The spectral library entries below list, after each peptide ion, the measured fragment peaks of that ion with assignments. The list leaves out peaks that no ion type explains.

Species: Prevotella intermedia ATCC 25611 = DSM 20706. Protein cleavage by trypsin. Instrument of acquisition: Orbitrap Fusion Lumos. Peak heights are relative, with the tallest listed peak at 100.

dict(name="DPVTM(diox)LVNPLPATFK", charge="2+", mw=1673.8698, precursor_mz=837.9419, peak_list=[(120.081, 10, "immonium F"), (312.156, 33, "b3"), (413.202, 18, "b4"), (545.307, 21, "y5-H2O"), (558.223, 25, "b5-H2O"), (563.320, 100, "y5"), (576.236, 34, "b5"), (689.317, 26, "b6"), (773.460, 53, "y7"), (788.385, 31, "b7"), (887.499, 49, "y8"), (986.568, 32, "y9"), (1262.679, 26, "y11"), (1363.725, 31, "y12")])
Estimated probability: 90%

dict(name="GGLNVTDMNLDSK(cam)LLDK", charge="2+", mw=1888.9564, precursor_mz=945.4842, peak_list=[(147.113, 7, "y1"), (186.123, 21, "int. NV-CO"), (214.118, 14, "int. NV"), (228.134, 44, "b3"), (262.140, 21, "y2"), (314.183, 6, "a4"), (325.151, 8, "b4-NH3"), (342.177, 42, "b4"), (375.224, 16, "y3"), (413.251, 23, "a5"), (424.219, 22, "b5-NH3"), (441.246, 21, "b5"), (488.308, 15, "y4"), (525.267, 6, "b6-NH3"), (542.293, 7, "b6"), (640.296, 6, "b7-NH3"), (673.425, 12, "y5"), (725.364, 8, "y12++"), (760.457, 39, "y6"), (875.483, 31, "y7"), (988.567, 20, "y8"), (1102.609, 30, "y9"), (1233.652, 31, "y10"), (1348.677, 41, "y11"), (1431.713, 7, "y12-H2O"), (1432.708, 10, "y12-NH3"), (1449.724, 100, "y12"), (1548.798, 13, "y13")])
Estimated probability: 90%

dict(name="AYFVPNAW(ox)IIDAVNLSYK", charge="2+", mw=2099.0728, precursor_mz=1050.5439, peak_list=[(120.080, 42, "immonium F"), (136.076, 9, "immonium Y"), (147.112, 7, "y1"), (207.113, 31, "a2"), (212.103, 28, "int. PN"), (235.108, 100, "b2"), (283.141, 25, "int. PNA"), (310.176, 5, "y2"), (311.140, 5, "int. YF"), (382.177, 74, "b3"), (388.161, 5, "int. NAW(ox)"), (397.208, 11, "y3"), (481.246, 5, "b4"), (485.215, 30, "int. PNAW(ox)"), (510.294, 7, "y4"), (598.299, 18, "int. PNAW(ox)I"), (624.336, 21, "y5"), (696.370, 6, "y12-NH3++"), (723.404, 12, "y6"), (794.442, 18, "y7"), (810.430, 5, "y14++"), (909.470, 18, "y8"), (1022.554, 29, "y9"), (1135.635, 16, "y10"), (1319.699, 13, "y11-H2O"), (1337.709, 8, "y11"), (1408.752, 8, "y12"), (1522.801, 5, "y13"), (1602.828, 10, "y14-NH3"), (1619.843, 41, "y14")])
Estimated probability: 90%